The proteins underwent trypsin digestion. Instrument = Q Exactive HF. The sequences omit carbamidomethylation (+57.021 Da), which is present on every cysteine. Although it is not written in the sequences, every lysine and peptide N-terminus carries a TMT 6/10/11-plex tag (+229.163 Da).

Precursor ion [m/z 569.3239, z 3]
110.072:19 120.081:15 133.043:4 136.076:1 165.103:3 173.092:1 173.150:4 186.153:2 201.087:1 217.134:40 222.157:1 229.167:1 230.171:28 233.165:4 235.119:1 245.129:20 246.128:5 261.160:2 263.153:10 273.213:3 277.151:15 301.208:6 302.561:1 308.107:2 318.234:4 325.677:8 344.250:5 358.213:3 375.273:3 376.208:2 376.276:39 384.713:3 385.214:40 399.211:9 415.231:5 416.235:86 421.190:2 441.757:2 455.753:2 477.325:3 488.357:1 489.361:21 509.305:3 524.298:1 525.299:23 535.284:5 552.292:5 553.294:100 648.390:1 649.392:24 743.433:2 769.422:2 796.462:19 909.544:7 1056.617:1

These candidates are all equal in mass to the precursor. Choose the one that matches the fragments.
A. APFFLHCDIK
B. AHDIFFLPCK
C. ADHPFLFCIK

Answer: C
b and y ions matched in the spectrum: 3 for A, 4 for B and 13 for C.

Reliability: 99%
Fragment assignments: imm(H) (110.072), imm(F) (120.081), imm(C(cam)) (133.043), int. PF-CO (217.134), cleaved tag (230.171), int. FL-CO (233.165), int. HP (235.119), int. PF (245.129), int. FL (261.160), a1 (273.213), b3++ (277.151), b1 (301.208), int. FC (308.107), b4++ (325.677), int. PFL (358.213), y1 (376.276), b5++ (399.211), b2 (416.235), int. LFC (421.190), b6++ (455.753), y2 (489.361), a3 (525.299), b3-H2O (535.284), b3 (553.294), y3 (649.392), y4 (796.462), y5 (909.544), y6 (1056.617)